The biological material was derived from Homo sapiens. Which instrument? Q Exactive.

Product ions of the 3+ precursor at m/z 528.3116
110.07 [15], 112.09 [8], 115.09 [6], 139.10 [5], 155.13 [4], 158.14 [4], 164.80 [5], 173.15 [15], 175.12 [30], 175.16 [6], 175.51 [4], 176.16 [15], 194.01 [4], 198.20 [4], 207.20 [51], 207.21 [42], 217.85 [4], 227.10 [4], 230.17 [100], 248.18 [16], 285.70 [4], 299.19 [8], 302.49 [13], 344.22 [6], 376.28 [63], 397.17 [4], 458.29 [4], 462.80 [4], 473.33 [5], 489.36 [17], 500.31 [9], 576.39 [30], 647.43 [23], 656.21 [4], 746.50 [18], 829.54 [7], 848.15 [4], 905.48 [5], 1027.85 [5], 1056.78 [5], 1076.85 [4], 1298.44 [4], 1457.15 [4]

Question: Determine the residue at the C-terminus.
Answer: The residue is lysine (K).

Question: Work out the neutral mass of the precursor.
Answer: With 1.00728 as the proton mass, (m/z − 1.00728) × 3 = 1581.913 Da.

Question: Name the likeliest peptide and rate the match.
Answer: (+229.16)-NRRT(+79.97)VASIK(+229.16)
Confidence: near certain

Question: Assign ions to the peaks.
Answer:
m/z 112.09: Imm-R-NH3
m/z 230.17: whole tag
m/z 344.22: b1
m/z 376.28: y1
m/z 489.36: y2
m/z 500.31: b2
m/z 576.39: y3
m/z 647.43: y4
m/z 746.50: y5
m/z 829.54: y6-H3PO4

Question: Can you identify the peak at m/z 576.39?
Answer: m/z 576.39 is due to y3, that is, the last 3 residues (SIK), charge 1+.